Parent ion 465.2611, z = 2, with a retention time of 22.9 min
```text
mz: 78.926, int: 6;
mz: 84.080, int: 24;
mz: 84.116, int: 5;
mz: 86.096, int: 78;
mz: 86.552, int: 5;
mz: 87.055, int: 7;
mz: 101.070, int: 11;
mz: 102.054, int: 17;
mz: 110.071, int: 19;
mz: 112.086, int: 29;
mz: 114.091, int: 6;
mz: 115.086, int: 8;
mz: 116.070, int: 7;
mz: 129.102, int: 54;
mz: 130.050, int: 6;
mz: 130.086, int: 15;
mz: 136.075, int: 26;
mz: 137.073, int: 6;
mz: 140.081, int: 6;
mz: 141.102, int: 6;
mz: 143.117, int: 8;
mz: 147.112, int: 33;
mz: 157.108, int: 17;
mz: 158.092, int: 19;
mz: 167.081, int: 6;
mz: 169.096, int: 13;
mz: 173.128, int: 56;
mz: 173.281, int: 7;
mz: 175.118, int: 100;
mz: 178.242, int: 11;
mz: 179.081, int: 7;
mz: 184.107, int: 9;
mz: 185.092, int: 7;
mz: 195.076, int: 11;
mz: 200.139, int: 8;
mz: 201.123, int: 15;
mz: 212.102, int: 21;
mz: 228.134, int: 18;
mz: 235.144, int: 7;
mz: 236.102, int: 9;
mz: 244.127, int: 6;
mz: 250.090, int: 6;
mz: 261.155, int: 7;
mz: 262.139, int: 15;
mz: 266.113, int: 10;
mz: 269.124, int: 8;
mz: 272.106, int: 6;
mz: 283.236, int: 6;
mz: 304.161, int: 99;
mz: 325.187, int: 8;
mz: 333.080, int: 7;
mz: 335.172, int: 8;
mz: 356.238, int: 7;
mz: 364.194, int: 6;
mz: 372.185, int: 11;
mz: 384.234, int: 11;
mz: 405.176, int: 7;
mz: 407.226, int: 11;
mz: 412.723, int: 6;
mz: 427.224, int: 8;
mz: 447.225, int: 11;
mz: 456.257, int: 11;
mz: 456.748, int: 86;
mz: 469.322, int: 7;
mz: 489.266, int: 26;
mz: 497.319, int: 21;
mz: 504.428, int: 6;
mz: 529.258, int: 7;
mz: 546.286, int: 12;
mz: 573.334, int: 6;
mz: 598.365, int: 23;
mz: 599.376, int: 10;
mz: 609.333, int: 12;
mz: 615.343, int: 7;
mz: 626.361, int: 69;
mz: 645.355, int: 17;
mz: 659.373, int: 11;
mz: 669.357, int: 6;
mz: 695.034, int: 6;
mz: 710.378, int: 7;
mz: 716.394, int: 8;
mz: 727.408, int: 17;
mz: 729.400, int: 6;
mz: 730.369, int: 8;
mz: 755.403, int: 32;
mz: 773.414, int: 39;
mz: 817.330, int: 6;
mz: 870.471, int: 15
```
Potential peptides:
  RNLLEER, 99%
Mods: none
Error: -1.5 ppm
Backbone bonds with an ion: 6 of 6
Precursor neutral mass: 928.508 Da
Fragment ions: [(175.118, "y1"), (304.161, "y2"), (546.286, "y4"), (659.373, "y5"), (773.414, "y6"), (384.234, "b3"), (497.319, "b4"), (626.361, "b5"), (755.403, "b6"), (157.108, "y1-H2O"), (158.092, "y1-NH3"), (529.258, "y4-NH3"), (609.333, "b5-NH3"), (356.238, "a3"), (469.322, "a4"), (598.365, "a5"), (727.408, "a6"), (456.257, "precursor-H2O++"), (456.748, "precursor-NH3++"), (200.139, "NL-CO internal"), (228.134, "NL internal"), (86.096, "L/I immonium"), (87.055, "N immonium"), (102.054, "E immonium"), (112.086, "R-NH3 immonium")]

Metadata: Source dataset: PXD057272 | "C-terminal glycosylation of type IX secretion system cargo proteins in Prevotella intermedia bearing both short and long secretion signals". Source species: Prevotella intermedia ATCC 25611 = DSM 20706. Recorded for this sample: strain: ATCC 25611; medium: brain-heart infusion and tryptic soy broth with hemin, vitamin K and cysteine; time: 24 h growth. Digestion protease: trypsin. The data come from Orbitrap Fusion Lumos.